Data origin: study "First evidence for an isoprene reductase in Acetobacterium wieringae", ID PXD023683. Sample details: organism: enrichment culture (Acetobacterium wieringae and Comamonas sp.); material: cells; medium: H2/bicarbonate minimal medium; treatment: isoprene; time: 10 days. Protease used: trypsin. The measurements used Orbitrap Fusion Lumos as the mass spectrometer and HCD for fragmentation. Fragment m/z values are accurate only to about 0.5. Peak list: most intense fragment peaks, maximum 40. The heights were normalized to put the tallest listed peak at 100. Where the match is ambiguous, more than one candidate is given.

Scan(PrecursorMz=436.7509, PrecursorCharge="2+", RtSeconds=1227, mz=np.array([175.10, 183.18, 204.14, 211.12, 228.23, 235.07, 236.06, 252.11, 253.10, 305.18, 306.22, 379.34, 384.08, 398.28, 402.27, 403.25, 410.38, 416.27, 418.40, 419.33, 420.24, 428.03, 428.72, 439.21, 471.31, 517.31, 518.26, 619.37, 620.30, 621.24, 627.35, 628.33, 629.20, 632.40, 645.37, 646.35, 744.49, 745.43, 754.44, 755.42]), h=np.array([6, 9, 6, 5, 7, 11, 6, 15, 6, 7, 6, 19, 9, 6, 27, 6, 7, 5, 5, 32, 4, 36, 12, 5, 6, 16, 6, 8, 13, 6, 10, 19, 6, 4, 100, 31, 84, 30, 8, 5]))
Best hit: KVQDLNR [0.99]
Formula: C36H65N13O12 | Calculated monoisotopic mass: 871.4876 Da | Intensity explained: 65% | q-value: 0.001 | Order not shown by the fragments: L5-N6
Annotation: 175.10 -> y1 | 211.12 -> b2-NH3 | 228.23 -> b2 | 402.27 -> y3 | 403.25 -> y3 13C | 428.03 -> parent-H2O^2 | 471.31 -> b4 | 517.31 -> y4 | 518.26 -> y4 13C | 627.35 -> y5-H2O | 628.33 -> y5-NH3 | 629.20 -> y5-NH3 13C | 645.37 -> y5 | 646.35 -> y5 13C | 744.49 -> y6 | 745.43 -> y6 13C